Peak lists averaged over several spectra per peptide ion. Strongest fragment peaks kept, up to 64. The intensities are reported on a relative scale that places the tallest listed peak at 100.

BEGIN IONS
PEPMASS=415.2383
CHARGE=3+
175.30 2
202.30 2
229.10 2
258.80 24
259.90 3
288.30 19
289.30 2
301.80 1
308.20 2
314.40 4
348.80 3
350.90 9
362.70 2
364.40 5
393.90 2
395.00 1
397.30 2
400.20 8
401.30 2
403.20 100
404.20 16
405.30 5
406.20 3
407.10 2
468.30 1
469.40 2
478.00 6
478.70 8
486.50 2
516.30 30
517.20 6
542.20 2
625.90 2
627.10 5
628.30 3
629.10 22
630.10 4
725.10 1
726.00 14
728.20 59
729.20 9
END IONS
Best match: QNVSSVIIDLR, firm
Modified residues: none; Chemical formula: C53H94N16O18; Theoretical neutral mass: 1242.6932 Da; Cleavages seen: 4 of 10; Protein match: Tail-specific protease (prc, P23865); Position in protein: 383-393; Taxon: Escherichia coli
Peak labels: [(202.30, "y3++"), (258.80, "b5++ or y4++"), (288.30, "y2"), (403.20, "y3"), (404.20, "y3 iso1"), (478.70, "b9++"), (516.30, "y4"), (517.20, "y4 iso1"), (629.10, "y5"), (630.10, "y5 iso1"), (728.20, "b7 or y6")]

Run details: The sample analysed here came from Escherichia coli. MS2 fragmentation method: CID. Expect fragment mass errors of up to 0.5 m/z.